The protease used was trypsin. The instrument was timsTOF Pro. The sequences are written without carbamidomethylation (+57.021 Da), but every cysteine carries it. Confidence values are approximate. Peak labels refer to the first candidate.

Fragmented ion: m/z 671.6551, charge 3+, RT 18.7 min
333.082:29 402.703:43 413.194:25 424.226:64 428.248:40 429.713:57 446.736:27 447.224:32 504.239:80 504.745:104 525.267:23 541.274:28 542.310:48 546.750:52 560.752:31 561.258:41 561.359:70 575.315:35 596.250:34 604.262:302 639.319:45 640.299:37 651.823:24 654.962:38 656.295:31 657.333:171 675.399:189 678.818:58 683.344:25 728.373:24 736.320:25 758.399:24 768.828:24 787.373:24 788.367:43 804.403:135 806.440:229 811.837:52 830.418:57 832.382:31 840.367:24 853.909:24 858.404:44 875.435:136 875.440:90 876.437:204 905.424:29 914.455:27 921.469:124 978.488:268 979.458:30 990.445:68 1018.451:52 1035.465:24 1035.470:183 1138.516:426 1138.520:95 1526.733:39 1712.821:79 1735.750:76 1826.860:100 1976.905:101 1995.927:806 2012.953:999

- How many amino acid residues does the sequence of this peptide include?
  17 residues long.

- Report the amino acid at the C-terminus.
  Residue: lysine (K).

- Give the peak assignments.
  561.359 -> y5 | 675.399 -> y6 | 806.440 -> y7 | 921.469 -> y8 | 978.488 -> y9 | 1138.520 -> y10 | 678.818 -> y12²⁺ | 736.320 -> y13²⁺ | 1712.821 -> y15 | 1826.860 -> y16 | 542.310 -> b4 | 657.333 -> b5 | 804.403 -> b6 | 402.703 -> b6²⁺ | 875.440 -> b7 | 1035.470 -> b8 | 546.750 -> b9²⁺ | 604.262 -> b10²⁺ | 560.752 -> y10-H2O²⁺ | 561.258 -> y10-NH3²⁺ | 905.424 -> y16-NH3²⁺ | 639.319 -> b5-H2O | 640.299 -> b5-NH3 | 787.373 -> b6-NH3 | 858.404 -> b7-NH3 | 429.713 -> b7-NH3²⁺ | 1018.451 -> b8-NH3 | 811.837 -> b14-H2O²⁺ | 1735.750 -> b15-H2O | 2012.953 -> prec | 447.224 -> int. LDFA

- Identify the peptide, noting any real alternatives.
  WNKLDFACGDMNTSIIK (prob. 99%)

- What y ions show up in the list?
  y5, y6, y7, y8, y9, y10, y12, y13, y15 and y16.